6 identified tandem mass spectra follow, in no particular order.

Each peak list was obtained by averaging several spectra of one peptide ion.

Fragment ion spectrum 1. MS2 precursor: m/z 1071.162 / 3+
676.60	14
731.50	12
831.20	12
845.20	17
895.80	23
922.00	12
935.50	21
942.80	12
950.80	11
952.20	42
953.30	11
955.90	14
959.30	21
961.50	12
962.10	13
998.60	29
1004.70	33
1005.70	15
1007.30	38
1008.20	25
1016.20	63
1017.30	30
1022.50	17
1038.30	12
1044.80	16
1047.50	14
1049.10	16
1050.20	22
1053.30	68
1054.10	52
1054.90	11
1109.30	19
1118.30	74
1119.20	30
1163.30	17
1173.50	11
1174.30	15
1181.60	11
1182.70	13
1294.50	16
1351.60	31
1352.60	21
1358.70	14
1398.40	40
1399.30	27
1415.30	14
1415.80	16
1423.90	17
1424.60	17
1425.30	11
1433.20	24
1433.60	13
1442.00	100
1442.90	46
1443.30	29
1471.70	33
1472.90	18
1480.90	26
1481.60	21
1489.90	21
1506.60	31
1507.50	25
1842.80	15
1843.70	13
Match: E(pyro)SESCDCLQGFQLTHSLGGGTGSGM(ox)GTLLISK (prob. 0.99)
Monoisotopic mass: 3210.4631 Da
Marked peaks:
676.60	14	y15^2
731.50	12	y7
831.20	12	b8-18 or b15^2
845.20	17	y18^2
895.80	23	y19^2
922.00	12	b17-18^2
935.50	21	y9
942.80	12	unknown
950.80	11	unknown
952.20	42	y20^2
953.30	11	unknown
955.90	14	unknown
959.30	21	b9-18 or b18^2
961.50	12	unknown
962.10	13	unknown
998.60	29	unknown
1004.70	33	unknown
1005.70	15	unknown
1007.30	38	unknown
1008.20	25	unknown
1016.20	63	y21^2
1017.30	30	unknown
1022.50	17	y10
1038.30	12	unknown
1044.80	16	unknown
1047.50	14	unknown
1049.10	16	unknown
1050.20	22	unknown
1053.30	68	unknown
1054.10	52	unknown
1054.90	11	unknown
1109.30	19	unknown
1118.30	74	y23^2
1119.20	30	unknown
1163.30	17	unknown
1173.50	11	unknown
1174.30	15	unknown
1181.60	11	b11
1182.70	13	unknown
1294.50	16	y14
1351.60	31	y15
1352.60	21	y15 iso1
1358.70	14	unknown
1398.40	40	unknown
1399.30	27	unknown
1415.30	14	unknown
1415.80	16	unknown
1423.90	17	unknown
1424.60	17	unknown
1425.30	11	unknown
1433.20	24	b29^2
1433.60	13	unknown
1442.00	100	unknown
1442.90	46	unknown
1443.30	29	unknown
1471.70	33	unknown
1472.90	18	unknown
1480.90	26	b30-18^2
1481.60	21	unknown
1489.90	21	b30^2
1506.60	31	unknown
1507.50	25	unknown
1842.80	15	b17-18
1843.70	13	b17-18 iso1

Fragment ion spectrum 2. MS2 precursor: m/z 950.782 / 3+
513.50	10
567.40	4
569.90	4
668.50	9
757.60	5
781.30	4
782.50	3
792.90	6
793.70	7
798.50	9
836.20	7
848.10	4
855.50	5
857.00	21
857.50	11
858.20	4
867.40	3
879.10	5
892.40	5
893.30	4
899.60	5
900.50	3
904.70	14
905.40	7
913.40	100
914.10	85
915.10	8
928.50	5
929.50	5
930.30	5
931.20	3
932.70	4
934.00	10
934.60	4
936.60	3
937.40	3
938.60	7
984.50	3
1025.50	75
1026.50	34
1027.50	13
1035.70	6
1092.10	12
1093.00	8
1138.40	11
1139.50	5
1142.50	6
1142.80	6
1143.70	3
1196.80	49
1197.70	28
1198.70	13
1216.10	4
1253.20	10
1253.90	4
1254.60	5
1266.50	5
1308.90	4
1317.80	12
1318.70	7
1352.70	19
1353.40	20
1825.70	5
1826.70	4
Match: DRDPEEIEWDDLAQLPFLTM(ox)C(cam)IK (prob. 0.99)
Monoisotopic mass: 2849.3252 Da
Protein: Cytochrome P450 4F1 (Cyp4f1, P33274)
Residues: 364-386
Taxon: Rattus norvegicus
Marked peaks:
513.50	10	y8^2
567.40	4	y4
569.90	4	y9^2
668.50	9	y5
757.60	5	b12^2
781.30	4	y6
782.50	3	unknown
792.90	6	b13^2
793.70	7	unknown
798.50	9	unknown
836.20	7	unknown
848.10	4	unknown
855.50	5	b7
857.00	21	b14^2
857.50	11	unknown
858.20	4	unknown
867.40	3	unknown
879.10	5	unknown
892.40	5	unknown
893.30	4	unknown
899.60	5	unknown
900.50	3	unknown
904.70	14	unknown
905.40	7	unknown
913.40	100	b15^2
914.10	85	unknown
915.10	8	unknown
928.50	5	y7
929.50	5	unknown
930.30	5	unknown
931.20	3	unknown
932.70	4	unknown
934.00	10	y15^2
934.60	4	unknown
936.60	3	unknown
937.40	3	unknown
938.60	7	unknown
984.50	3	b8
1025.50	75	y8
1026.50	34	y8 iso1
1027.50	13	unknown
1035.70	6	b17^2
1092.10	12	b18^2
1093.00	8	unknown
1138.40	11	y9
1139.50	5	y9 iso1
1142.50	6	unknown
1142.80	6	b19^2
1143.70	3	unknown
1196.80	49	unknown
1197.70	28	unknown
1198.70	13	unknown
1216.10	4	b20^2
1253.20	10	unknown
1253.90	4	unknown
1254.60	5	unknown
1266.50	5	y10
1308.90	4	unknown
1317.80	12	unknown
1318.70	7	unknown
1352.70	19	b22^2
1353.40	20	unknown
1825.70	5	b15
1826.70	4	b15 iso1

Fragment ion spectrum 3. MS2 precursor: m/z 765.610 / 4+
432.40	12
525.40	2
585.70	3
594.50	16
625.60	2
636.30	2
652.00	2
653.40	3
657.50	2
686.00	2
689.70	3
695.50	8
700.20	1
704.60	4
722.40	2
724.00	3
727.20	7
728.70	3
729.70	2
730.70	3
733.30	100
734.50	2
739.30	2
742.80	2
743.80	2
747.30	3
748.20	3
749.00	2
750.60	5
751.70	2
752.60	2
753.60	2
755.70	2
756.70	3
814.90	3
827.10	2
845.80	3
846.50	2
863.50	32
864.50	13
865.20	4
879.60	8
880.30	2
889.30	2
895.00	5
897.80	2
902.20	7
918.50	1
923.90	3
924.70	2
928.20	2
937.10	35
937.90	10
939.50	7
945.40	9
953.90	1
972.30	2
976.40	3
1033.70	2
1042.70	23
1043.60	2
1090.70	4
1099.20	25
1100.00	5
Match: DRSPVQSADREEEEEDPNLPIQFSGSK (prob. 0.90)
Monoisotopic mass: 3058.4116 Da
Marked peaks:
432.40	12	y8^2
525.40	2	y5
585.70	3	unknown
594.50	16	y11^2
625.60	2	unknown
636.30	2	unknown
652.00	2	unknown
653.40	3	y6
657.50	2	unknown
686.00	2	unknown
689.70	3	unknown
695.50	8	unknown
700.20	1	unknown
704.60	4	unknown
722.40	2	unknown
724.00	3	unknown
727.20	7	unknown
728.70	3	unknown
729.70	2	unknown
730.70	3	unknown
733.30	100	b19^3
734.50	2	unknown
739.30	2	unknown
742.80	2	unknown
743.80	2	unknown
747.30	3	unknown
748.20	3	unknown
749.00	2	unknown
750.60	5	unknown
751.70	2	unknown
752.60	2	unknown
753.60	2	unknown
755.70	2	unknown
756.70	3	unknown
814.90	3	b14^2
827.10	2	unknown
845.80	3	unknown
846.50	2	unknown
863.50	32	y8
864.50	13	y8 iso1
865.20	4	unknown
879.60	8	b15^2
880.30	2	unknown
889.30	2	unknown
895.00	5	unknown
897.80	2	unknown
902.20	7	unknown
918.50	1	unknown
923.90	3	unknown
924.70	2	unknown
928.20	2	unknown
937.10	35	b16^2
937.90	10	unknown
939.50	7	b9-17
945.40	9	unknown
953.90	1	unknown
972.30	2	unknown
976.40	3	unknown
1033.70	2	unknown
1042.70	23	b18^2
1043.60	2	unknown
1090.70	4	unknown
1099.20	25	b19^2
1100.00	5	unknown

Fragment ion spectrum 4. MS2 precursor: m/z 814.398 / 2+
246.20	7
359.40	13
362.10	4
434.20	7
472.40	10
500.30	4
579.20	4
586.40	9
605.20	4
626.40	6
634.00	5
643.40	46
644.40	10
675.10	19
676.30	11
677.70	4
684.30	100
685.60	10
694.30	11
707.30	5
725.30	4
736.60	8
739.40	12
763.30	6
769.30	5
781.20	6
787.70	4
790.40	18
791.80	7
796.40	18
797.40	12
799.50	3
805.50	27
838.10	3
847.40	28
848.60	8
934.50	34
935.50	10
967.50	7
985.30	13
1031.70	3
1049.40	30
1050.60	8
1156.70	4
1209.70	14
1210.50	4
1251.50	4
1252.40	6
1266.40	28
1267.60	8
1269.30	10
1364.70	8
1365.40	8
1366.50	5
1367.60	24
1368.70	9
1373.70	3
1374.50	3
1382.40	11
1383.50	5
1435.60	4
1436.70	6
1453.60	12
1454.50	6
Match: FITGC(cam)DSGFGNLLAR (prob. 0.99)
Monoisotopic mass: 1626.7824 Da
Marked peaks:
246.20	7	y2
359.40	13	y3
362.10	4	b3
434.20	7	unknown
472.40	10	y4
500.30	4	unknown
579.20	4	b5
586.40	9	y5
605.20	4	y11^2
626.40	6	y6-17
634.00	5	y12^2
643.40	46	y6
644.40	10	y6 iso1
675.10	19	unknown
676.30	11	unknown
677.70	4	unknown
684.30	100	y13^2
685.60	10	unknown
694.30	11	b6
707.30	5	unknown
725.30	4	unknown
736.60	8	unknown
739.40	12	unknown
763.30	6	b7-18
769.30	5	unknown
781.20	6	b7
787.70	4	unknown
790.40	18	y7
791.80	7	unknown
796.40	18	unknown
797.40	12	unknown
799.50	3	unknown
805.50	27	p-18^2
838.10	3	b8
847.40	28	y8
848.60	8	y8 iso1
934.50	34	y9
935.50	10	y9 iso1
967.50	7	b9-18
985.30	13	b9
1031.70	3	unknown
1049.40	30	y10
1050.60	8	y10 iso1
1156.70	4	unknown
1209.70	14	y11
1210.50	4	y11 iso1
1251.50	4	b12-18
1252.40	6	b12-17
1266.40	28	y12
1267.60	8	y12 iso1
1269.30	10	b12
1364.70	8	b13-18
1365.40	8	unknown
1366.50	5	unknown
1367.60	24	y13
1368.70	9	y13 iso1
1373.70	3	unknown
1374.50	3	unknown
1382.40	11	b13
1383.50	5	b13 iso1
1435.60	4	b14-18
1436.70	6	b14-17
1453.60	12	b14
1454.50	6	b14 iso1

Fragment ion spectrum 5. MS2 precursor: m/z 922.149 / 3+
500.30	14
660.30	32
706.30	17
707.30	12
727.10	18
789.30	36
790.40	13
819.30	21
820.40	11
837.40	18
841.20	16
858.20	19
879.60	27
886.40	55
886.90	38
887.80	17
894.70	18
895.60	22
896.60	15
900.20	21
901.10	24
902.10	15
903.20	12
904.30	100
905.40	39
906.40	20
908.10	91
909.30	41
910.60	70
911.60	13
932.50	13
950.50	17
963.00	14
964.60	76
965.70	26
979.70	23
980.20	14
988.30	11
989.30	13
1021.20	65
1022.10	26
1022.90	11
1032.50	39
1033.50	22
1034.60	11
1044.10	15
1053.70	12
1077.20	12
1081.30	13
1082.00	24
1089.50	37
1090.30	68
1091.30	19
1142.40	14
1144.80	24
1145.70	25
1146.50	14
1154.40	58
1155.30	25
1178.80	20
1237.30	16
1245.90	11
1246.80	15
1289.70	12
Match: ENTIEHLLPLFLAQLKDEC(cam)PEVR (prob. 0.99)
Monoisotopic mass: 2763.4266 Da
Protein: Serine/threonine-protein phosphatase 2A 65 kDa regulatory subunit A beta isoform (Ppp2r1b, Q4QQT4)
Residues: 371-393
Taxon: Rattus norvegicus
Marked peaks:
500.30	14	y4
660.30	32	y5
706.30	17	b6-18
707.30	12	unknown
727.10	18	unknown
789.30	36	y6
790.40	13	y6 iso1
819.30	21	unknown
820.40	11	unknown
837.40	18	b7
841.20	16	unknown
858.20	19	unknown
879.60	27	unknown
886.40	55	y7-18
886.90	38	unknown
887.80	17	unknown
894.70	18	unknown
895.60	22	unknown
896.60	15	unknown
900.20	21	unknown
901.10	24	unknown
902.10	15	unknown
903.20	12	unknown
904.30	100	y7
905.40	39	y7 iso1
906.40	20	unknown
908.10	91	y15^2
909.30	41	unknown
910.60	70	unknown
911.60	13	unknown
932.50	13	b8-18
950.50	17	b8
963.00	14	unknown
964.60	76	y16^2
965.70	26	unknown
979.70	23	b17-18^2
980.20	14	unknown
988.30	11	unknown
989.30	13	unknown
1021.20	65	y17^2
1022.10	26	unknown
1022.90	11	unknown
1032.50	39	y8
1033.50	22	y8 iso1
1034.60	11	unknown
1044.10	15	b18-18^2
1053.70	12	unknown
1077.20	12	unknown
1081.30	13	unknown
1082.00	24	unknown
1089.50	37	y18^2
1090.30	68	unknown
1091.30	19	unknown
1142.40	14	unknown
1144.80	24	unknown
1145.70	25	unknown
1146.50	14	unknown
1154.40	58	y19^2
1155.30	25	unknown
1178.80	20	unknown
1237.30	16	b21-18^2
1245.90	11	unknown
1246.80	15	unknown
1289.70	12	b11-18

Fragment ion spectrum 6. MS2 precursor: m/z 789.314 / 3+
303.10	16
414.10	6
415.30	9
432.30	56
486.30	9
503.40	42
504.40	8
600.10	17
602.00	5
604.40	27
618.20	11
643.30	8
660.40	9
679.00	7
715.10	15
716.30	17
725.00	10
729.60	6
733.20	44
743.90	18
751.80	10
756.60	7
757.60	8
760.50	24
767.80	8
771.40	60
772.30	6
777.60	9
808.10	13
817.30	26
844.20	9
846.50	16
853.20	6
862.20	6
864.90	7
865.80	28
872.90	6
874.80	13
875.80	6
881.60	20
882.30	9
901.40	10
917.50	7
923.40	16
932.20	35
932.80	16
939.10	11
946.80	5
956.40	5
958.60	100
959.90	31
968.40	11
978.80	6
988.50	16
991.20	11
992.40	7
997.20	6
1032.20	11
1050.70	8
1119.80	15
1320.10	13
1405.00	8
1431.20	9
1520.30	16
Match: EDEDEDEEEAEEALETAEQR (prob. 0.99)
Monoisotopic mass: 2364.9201 Da
Marked peaks:
303.10	16	y2
414.10	6	y3-18
415.30	9	unknown
432.30	56	y3
486.30	9	y4-17
503.40	42	y4
504.40	8	y4 iso1
600.10	17	b5-18
602.00	5	unknown
604.40	27	y5
618.20	11	b5
643.30	8	unknown
660.40	9	unknown
679.00	7	unknown
715.10	15	b6-18
716.30	17	y6-17 or b12-18^2
725.00	10	unknown
729.60	6	unknown
733.20	44	y6 or b6
743.90	18	y13-18^2
751.80	10	b13-18^2
756.60	7	unknown
757.60	8	unknown
760.50	24	unknown
767.80	8	unknown
771.40	60	unknown
772.30	6	unknown
777.60	9	unknown
808.10	13	unknown
817.30	26	y14^2 or b14^2
844.20	9	b7-18
846.50	16	y7
853.20	6	unknown
862.20	6	b7
864.90	7	unknown
865.80	28	unknown
872.90	6	b15-18^2
874.80	13	y15^2
875.80	6	unknown
881.60	20	unknown
882.30	9	b15^2
901.40	10	unknown
917.50	7	y8
923.40	16	b16-18^2
932.20	35	b16^2
932.80	16	unknown
939.10	11	unknown
946.80	5	unknown
956.40	5	unknown
958.60	100	unknown
959.90	31	unknown
968.40	11	unknown
978.80	6	unknown
988.50	16	unknown
991.20	11	b8
992.40	7	unknown
997.20	6	y17^2
1032.20	11	b18^2
1050.70	8	unknown
1119.80	15	unknown
1320.10	13	unknown
1405.00	8	unknown
1431.20	9	unknown
1520.30	16	b13

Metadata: Source organism: Rattus norvegicus. Ion dissociation was performed by CID. Fragment tolerance: 0.5 m/z.